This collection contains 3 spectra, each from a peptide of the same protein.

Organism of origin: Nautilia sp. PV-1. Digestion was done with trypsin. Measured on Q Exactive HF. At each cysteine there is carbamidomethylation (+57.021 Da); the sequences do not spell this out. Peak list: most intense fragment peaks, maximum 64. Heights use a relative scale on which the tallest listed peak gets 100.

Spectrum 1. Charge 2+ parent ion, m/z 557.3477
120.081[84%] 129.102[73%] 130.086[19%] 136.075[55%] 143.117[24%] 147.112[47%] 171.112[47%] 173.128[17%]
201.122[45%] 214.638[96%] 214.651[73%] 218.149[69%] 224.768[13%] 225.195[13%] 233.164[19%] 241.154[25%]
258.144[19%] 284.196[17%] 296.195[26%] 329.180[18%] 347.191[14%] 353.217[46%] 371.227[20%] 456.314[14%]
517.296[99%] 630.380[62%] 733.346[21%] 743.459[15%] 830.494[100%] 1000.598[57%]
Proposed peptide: LGLSLLGIEAK
Posterior probability: 0.99
Next best: none in contention
Peaks accounted for: y1 at 147.112 | y2 at 218.149 | y3 at 347.191 | y5 at 517.296 | y6 at 630.380 | y7 at 743.459 | y8 at 830.494 | y10 at 1000.598 | b2 at 171.112 | b3 at 284.196 | b4 at 371.227 | y1-H2O at 129.102 | y1-NH3 at 130.086 | y2-NH3 at 201.122 | y3-H2O at 329.180 | b4-H2O at 353.217 | a2 at 143.117 | int(GLS) at 258.144

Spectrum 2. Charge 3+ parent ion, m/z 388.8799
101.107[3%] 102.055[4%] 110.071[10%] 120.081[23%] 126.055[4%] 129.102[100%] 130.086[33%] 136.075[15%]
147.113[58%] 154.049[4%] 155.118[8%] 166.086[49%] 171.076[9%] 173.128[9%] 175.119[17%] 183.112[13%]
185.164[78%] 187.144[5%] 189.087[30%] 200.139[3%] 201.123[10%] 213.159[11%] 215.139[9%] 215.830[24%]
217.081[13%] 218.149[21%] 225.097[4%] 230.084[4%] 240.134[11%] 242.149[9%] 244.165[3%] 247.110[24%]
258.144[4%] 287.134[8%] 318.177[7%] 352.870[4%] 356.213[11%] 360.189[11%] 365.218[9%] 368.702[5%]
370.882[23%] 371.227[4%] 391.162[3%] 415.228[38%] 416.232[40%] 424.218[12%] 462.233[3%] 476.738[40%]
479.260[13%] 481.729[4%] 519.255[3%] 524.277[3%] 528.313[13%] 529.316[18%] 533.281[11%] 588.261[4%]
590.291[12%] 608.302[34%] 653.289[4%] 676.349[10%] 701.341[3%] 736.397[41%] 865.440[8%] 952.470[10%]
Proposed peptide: VLSEKENFAK
Posterior probability: 0.99
Next best: none in contention
Peaks accounted for: y1 at 147.113 | y2 at 218.149 | y3 at 365.218 | y3^2 at 183.112 | y4 at 479.260 | y4^2 at 240.134 | y5 at 608.302 | y6 at 736.397 | y6^2 at 368.702 | y7 at 865.440 | y8 at 952.470 | y8^2 at 476.738 | y9^2 at 533.281 | b2 at 213.159 | y1-H2O at 129.102 | y1-NH3 at 130.086 | y2-H2O at 200.139 | y2-NH3 at 201.123 | y4-NH3 at 462.233 | y5-H2O at 590.291 | y6-NH3^2 at 360.189 | y7-H2O^2 at 424.218 | y9-H2O^2 at 524.277 | a2 at 185.164 | int(SE-CO) at 189.087 | int(SE) at 217.081 | int(EK) at 258.144 | int(ENF) at 391.162 | int(KENF) at 519.255 | immonium K at 101.107 | immonium E at 102.055 | immonium F at 120.081

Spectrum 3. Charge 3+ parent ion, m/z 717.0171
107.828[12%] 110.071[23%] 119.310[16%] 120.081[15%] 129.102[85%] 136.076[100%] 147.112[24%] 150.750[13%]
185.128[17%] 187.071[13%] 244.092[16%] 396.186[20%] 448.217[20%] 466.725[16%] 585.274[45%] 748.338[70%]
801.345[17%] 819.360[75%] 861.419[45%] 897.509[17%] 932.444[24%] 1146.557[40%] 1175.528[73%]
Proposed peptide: EDGRPTYLAGDIIYHWDK
Posterior probability: 0.99
Next best: none in contention
Peaks accounted for: y1 at 147.112 | y3 at 448.217 | y4 at 585.274 | y5 at 748.338 | y6 at 861.419 | y9 at 1146.557 | b7 at 819.360 | b8 at 932.444 | b8^2 at 466.725 | b11 at 1175.528 | y1-H2O at 129.102 | b7-H2O at 801.345 | int(LA) at 185.128 | int(AGD) at 244.092 | immonium H at 110.071 | immonium Y at 136.076

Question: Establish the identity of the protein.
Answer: Arginine--tRNA ligase (argS, B9L8B8, Nautilia profundicola).

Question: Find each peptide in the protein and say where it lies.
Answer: VLSEKENFAK (88-97), EDGRPTYLAGDIIYHWDK (291-308), LGLSLLGIEAK (519-529).

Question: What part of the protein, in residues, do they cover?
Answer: Out of 532 residues, 39; that is 7%.